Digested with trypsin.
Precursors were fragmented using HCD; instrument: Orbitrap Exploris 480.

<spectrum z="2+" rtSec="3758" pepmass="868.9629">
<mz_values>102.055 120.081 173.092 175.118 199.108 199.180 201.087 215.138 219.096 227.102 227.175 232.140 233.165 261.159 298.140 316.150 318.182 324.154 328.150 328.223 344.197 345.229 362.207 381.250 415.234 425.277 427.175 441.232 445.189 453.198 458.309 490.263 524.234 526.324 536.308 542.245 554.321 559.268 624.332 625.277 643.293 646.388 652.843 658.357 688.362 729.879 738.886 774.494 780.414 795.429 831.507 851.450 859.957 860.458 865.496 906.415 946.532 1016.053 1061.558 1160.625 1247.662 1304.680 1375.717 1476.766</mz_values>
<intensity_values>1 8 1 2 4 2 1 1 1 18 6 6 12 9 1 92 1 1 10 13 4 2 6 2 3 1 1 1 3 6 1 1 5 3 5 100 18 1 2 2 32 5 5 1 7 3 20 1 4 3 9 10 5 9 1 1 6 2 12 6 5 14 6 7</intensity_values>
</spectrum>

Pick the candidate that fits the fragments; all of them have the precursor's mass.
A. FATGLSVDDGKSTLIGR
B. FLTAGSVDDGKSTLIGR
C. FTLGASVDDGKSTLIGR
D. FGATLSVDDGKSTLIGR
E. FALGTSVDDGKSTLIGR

B, FLTAGSVDDGKSTLIGR. How many b and y ions does each candidate match? 15 for A, 21 for B, 18 for C, 15 for D and 15 for E.

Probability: 99%
Annotated peaks: 120.081 is immonium F, 175.118 is y_1, 232.140 is y_2, 233.165 is a_2, 261.159 is b_2, 328.223 is TLI internal, 344.197 is b_3-H2O, 362.207 is b_3, 415.234 is b_4-H2O, 458.309 is y_4, 490.263 is b_5, 624.332 is y_12++, 646.388 is y_6, 652.843 is y_13++, 658.357 is b_7-H2O, 688.362 is y_14++, 729.879 is y_15-H2O++, 738.886 is y_15++, 795.429 is y_16++, 831.507 is y_8, 859.957 is prec-H2O++, 860.458 is prec-H2O++ isotope, 906.415 is b_9, 946.532 is y_9, 1061.558 is y_10, 1160.625 is y_11, 1247.662 is y_12, 1304.680 is y_13, 1375.717 is y_14, 1476.766 is y_15